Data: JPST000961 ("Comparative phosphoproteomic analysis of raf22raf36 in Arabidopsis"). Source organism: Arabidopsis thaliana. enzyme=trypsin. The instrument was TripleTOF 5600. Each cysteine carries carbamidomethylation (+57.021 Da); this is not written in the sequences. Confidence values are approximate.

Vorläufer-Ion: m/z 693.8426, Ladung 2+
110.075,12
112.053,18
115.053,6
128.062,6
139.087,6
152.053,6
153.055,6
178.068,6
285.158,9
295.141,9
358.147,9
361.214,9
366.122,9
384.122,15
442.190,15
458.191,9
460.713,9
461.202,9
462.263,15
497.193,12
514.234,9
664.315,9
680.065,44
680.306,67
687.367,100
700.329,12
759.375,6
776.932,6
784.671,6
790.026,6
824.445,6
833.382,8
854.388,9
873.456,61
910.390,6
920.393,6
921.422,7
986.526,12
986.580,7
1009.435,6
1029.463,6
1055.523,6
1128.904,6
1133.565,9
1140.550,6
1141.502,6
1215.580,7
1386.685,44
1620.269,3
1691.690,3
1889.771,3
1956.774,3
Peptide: GNGGDISVPQTDVK
Est. probability: 0.90
Other possibilities: none
Mods: none; Monoisotopic mass: 1385.6787 Da; Cleavages seen: 5 of 13; Organism: Arabidopsis thaliana
Peak labels:
ion	m/z
y(3)	361.214
b(5)-NH3	384.122
y(4)	462.263
b(6)-NH3	497.193
b(6)	514.234
y(6)	687.367
b(8)	700.329
y(8)	873.456
b(12)	1141.502
precursor	1386.685